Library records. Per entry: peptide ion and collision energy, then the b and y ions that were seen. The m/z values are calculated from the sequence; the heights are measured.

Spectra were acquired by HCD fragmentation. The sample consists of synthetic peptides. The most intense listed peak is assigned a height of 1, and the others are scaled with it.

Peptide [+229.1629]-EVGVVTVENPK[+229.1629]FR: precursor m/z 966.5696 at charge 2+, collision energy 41
175.119 0.220 "y1"
322.187 0.050 "y2"
359.213 1.000 "b1"
458.281 0.360 "b2"
515.303 0.770 "b3"
614.371 0.460 "b4"
713.440 0.210 "b5"
776.498 0.260 "y4"
814.487 0.150 "b6"
890.541 0.290 "y5"
913.556 0.030 "b7"
1019.584 0.090 "y6"
1042.598 0.090 "b8"
1118.652 0.080 "y7"
1156.641 0.040 "b9"
1219.700 0.160 "y8"
1318.768 0.160 "y9"
1474.858 0.100 "y11"
1573.926 0.060 "y12"

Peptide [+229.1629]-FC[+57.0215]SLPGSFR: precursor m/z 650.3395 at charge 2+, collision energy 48
175.119 1.000 "y1"
322.187 0.150 "y2"
377.239 0.480 "b1"
409.219 0.060 "y3"
466.241 0.050 "y4"
537.269 0.680 "b2"
563.294 0.490 "y5"
624.301 0.980 "b3"
676.378 0.120 "y6"
737.385 0.270 "b4"
763.410 0.100 "y7"
891.460 0.080 "b6"
923.440 0.100 "y8"

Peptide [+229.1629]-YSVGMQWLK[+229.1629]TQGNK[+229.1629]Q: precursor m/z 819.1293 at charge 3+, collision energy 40
147.076 0.200 "y1"
393.234 0.790 "b1"
480.266 1.000 "b2"
504.334 0.240 "y2"
579.334 0.400 "b3"
618.377 0.150 "y3"
631.385 0.140 "y7++"
636.355 0.740 "b4"
675.399 0.610 "y4"
687.927 0.100 "y8++"
767.396 0.590 "b5"
776.442 0.290 "b9++"
803.457 0.270 "y5"
826.965 0.070 "b10++"
844.996 0.070 "y10++"
890.995 0.070 "b11++"
895.455 0.790 "b6"
904.505 0.580 "y6"
939.027 0.080 "y12++"
976.527 0.090 "b13++"
1081.534 0.250 "b7"
1194.618 0.230 "b8"
1261.763 0.160 "y7"

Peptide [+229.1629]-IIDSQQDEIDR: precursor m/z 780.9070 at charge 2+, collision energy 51
175.119 1.000 "y1"
290.146 0.090 "y2"
343.254 0.550 "b1"
403.230 0.100 "y3"
456.338 0.180 "b2"
532.273 0.150 "y4"
571.365 0.550 "b3"
647.299 0.020 "y5"
658.397 0.090 "b4"
786.456 0.030 "b5"
990.449 0.020 "y8"
1029.541 0.010 "b7"